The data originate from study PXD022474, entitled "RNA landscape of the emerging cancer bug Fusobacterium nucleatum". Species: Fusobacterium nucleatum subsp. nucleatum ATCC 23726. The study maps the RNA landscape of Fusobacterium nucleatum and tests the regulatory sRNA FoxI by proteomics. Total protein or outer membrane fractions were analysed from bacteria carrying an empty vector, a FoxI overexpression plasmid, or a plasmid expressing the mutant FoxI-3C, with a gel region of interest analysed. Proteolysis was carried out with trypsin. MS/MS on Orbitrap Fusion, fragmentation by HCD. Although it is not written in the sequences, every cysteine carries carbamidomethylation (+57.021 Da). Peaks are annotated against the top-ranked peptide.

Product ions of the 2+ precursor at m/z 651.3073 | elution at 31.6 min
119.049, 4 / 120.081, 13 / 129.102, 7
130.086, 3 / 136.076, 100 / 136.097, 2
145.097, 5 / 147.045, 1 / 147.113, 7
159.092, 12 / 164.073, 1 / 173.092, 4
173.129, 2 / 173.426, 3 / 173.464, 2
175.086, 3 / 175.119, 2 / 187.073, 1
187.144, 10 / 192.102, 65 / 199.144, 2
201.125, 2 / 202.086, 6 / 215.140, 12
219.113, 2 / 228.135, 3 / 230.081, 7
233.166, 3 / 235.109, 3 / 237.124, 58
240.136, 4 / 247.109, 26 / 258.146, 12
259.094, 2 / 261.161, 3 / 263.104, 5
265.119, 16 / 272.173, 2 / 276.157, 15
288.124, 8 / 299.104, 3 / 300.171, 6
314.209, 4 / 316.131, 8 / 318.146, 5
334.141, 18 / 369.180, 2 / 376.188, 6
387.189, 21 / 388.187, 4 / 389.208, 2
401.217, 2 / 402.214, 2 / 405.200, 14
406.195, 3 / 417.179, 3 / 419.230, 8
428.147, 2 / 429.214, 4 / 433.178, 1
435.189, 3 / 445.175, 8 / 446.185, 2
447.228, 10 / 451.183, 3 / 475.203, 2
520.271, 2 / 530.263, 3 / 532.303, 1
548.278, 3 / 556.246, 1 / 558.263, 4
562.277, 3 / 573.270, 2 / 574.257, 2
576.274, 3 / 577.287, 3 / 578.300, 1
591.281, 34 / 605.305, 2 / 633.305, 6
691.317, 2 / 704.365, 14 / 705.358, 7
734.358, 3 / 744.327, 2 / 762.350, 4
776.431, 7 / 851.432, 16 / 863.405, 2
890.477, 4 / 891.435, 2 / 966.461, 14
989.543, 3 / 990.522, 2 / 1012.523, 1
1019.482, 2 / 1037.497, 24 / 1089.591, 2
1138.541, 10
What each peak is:
147.113	y1 +K
276.157	y2 +E
405.200	y3 +E
591.281	y4 +W
704.365	y5 +L
851.432	y6 +F
966.461	y7 +D
1037.497	y8 +A
1138.541	y9 +T
265.119	b2 +YT
451.183	b4 +AD
129.102	y1-18
130.086	y1-17
258.146	y2-18
387.189	y3-18
573.270	y4-18
574.257	y4-17
1019.482	y8-18
247.109	b2-18
318.146	b3-18
433.178	b4-18
237.124	a2
145.097	internal-TA-28
173.092	internal-TA
187.073	internal-AD
233.166	internal-FL-28
235.109	internal-DF-28
259.094	internal-EE
261.161	internal-FL
263.104	internal-DF
300.171	internal-LW
316.131	internal-WE
334.141	internal-ADF
376.188	internal-DFL
429.214	internal-LWE
435.189	internal-TADF
445.175	internal-WEE
447.228	internal-ADFL
120.081	immonium F
136.076	immonium Y
159.092	immonium W
Peptide matches: {"YTADFLWEEK": 0.99}
Molecular formula: C62H84N12O19
Error: +1.9 ppm
Explained intensity: 67%
Backbone bonds with an ion: 9 of 9
Protein's organism: Fusobacterium nucleatum
Measured neutral mass: 1300.600 Da
Stretches of unproven order: none